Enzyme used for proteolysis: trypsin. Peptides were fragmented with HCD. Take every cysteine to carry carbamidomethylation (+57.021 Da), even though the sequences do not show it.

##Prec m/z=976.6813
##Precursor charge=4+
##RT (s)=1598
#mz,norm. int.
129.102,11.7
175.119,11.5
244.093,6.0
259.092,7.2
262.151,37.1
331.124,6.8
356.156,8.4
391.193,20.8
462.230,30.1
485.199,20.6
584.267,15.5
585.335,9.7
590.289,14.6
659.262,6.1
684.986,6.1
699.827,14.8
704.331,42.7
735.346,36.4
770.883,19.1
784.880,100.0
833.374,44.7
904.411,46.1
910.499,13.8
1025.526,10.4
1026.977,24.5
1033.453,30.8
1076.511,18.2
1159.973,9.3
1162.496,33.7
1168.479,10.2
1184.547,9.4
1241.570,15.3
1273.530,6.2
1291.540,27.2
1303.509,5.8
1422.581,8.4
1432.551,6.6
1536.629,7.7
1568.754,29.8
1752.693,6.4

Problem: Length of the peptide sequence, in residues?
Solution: A total of 37 residues.

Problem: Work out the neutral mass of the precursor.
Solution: 3902.696 Da, obtained as 4 × (m/z − 1.00728).

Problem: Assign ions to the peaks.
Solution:
175.119: y1 +R
262.151: y2 +S
391.193: y3 +E
462.230: y4 +A
590.289: y5 +Q
704.331: y6 +N
833.374: y7 +E
904.411: y8 +A
1033.453: y9 +E
1162.496: y10 +E
1291.540: y11 +E
1422.581: y12 +M
1536.629: y13 +N
1752.693: y15 +SE
1168.479: y21++
585.335: b5
910.499: b8 +PEV
1025.526: b9 +N[Deamidated]
699.827: b14++
735.346: b15++ +A
1568.754: b16 +V
784.880: b16++
1026.977: b21++
684.986: b21+++
1076.511: b22++ +V
1184.547: b24++ +SE
1241.570: b25++ +N
1273.530: y11-H2O
1159.973: y21-NH3++
244.093: NE internal
259.092: EE internal
331.124: SEN internal
356.156: PSGN internal
485.199: PSGNE internal
584.267: PSGNEV internal

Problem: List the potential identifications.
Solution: KAKQEPEVN[Deamidated]GGSGDAVPSGNEVSENMEEEAENQAESR
Certainty: fairly confident, 95%
Alternatives: none